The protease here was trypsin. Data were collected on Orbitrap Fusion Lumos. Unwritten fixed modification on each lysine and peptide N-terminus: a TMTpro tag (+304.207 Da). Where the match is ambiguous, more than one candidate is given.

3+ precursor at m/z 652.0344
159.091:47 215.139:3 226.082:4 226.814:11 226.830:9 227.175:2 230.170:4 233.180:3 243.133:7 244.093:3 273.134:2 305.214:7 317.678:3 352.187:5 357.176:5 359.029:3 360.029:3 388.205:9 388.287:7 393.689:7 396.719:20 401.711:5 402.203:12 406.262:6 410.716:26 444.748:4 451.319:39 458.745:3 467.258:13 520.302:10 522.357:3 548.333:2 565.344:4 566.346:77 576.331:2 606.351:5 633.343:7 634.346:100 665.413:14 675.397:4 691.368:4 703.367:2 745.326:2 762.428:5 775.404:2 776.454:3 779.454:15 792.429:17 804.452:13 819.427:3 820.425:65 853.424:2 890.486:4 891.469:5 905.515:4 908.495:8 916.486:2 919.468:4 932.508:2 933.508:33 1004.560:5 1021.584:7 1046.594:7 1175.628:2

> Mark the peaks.
451.32 -> y1, 566.35 -> y2, 665.41 -> y3, 779.45 -> y4, 908.50 -> y5, 1021.58 -> y6, 406.26 -> b1, 520.30 -> b2, 634.35 -> b3, 820.43 -> b4, 933.51 -> b5, 1046.59 -> b6, 1175.63 -> b7, 548.33 -> y2-H2O, 762.43 -> y4-NH3, 890.49 -> y5-H2O, 891.47 -> y5-NH3, 1004.56 -> y6-NH3, 916.49 -> b5-NH3, 606.35 -> a3, 792.43 -> a4, 905.52 -> a5, 215.14 -> int LE-CO, 226.08 -> int EN-H2O, 227.18 -> int LL, 243.13 -> int LE, 244.09 -> int EN, 357.18 -> int LEN, 159.09 -> imm. W, 305.21 -> intact tag

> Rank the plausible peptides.
TNNWLLENVDK (99%)

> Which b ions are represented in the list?
b1, b2, b3, b4, b5, b6 and b7.